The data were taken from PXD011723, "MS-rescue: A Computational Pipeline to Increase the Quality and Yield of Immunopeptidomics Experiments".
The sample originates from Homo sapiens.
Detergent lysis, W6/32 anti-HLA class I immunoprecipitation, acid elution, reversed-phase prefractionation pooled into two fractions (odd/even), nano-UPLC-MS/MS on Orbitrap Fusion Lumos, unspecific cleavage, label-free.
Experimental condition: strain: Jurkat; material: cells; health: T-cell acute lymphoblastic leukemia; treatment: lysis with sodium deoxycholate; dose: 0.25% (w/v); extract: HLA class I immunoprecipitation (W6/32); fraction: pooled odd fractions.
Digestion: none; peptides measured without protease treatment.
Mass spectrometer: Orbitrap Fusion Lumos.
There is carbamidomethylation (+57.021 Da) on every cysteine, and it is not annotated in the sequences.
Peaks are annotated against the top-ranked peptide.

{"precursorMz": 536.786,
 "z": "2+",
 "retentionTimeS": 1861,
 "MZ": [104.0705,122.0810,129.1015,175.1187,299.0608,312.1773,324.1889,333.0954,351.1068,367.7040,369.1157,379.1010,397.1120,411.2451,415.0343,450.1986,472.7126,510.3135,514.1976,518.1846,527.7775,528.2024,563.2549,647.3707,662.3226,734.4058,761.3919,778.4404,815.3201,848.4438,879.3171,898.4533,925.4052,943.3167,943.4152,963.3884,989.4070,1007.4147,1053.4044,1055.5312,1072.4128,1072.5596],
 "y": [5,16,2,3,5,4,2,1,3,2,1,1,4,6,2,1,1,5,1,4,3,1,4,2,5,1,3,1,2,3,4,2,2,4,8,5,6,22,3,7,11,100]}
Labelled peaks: y1 +R at 175.1187, y2 +H at 312.1773, y3 +V at 411.2451, y4 +V at 510.3135, y5 +H at 647.3707, y5²⁺ at 324.1889, y6 +S at 734.4058, y6²⁺ at 367.7040, y7 +N at 848.4438, b5 at 563.2549, b6 +V at 662.3226, b7 +V at 761.3919, b8 +H at 898.4533, parent-H2O²⁺ at 527.7775, parent at 1072.5596
Assignment: [Gln->pyro-Glu]-QINSHVVHR (confidence 99%)
Mods: cyclisation to pyroglutamate on the N-terminus
Elemental formula: C46H73N17O13
Source protein: Malignant fibrous histiocytoma-amplified sequence 1 (MFHAS1, Q9Y4C4)
Location: 901-909
Measured neutral mass: 1071.557 Da
Residues whose order the peaks leave open: Q1-I2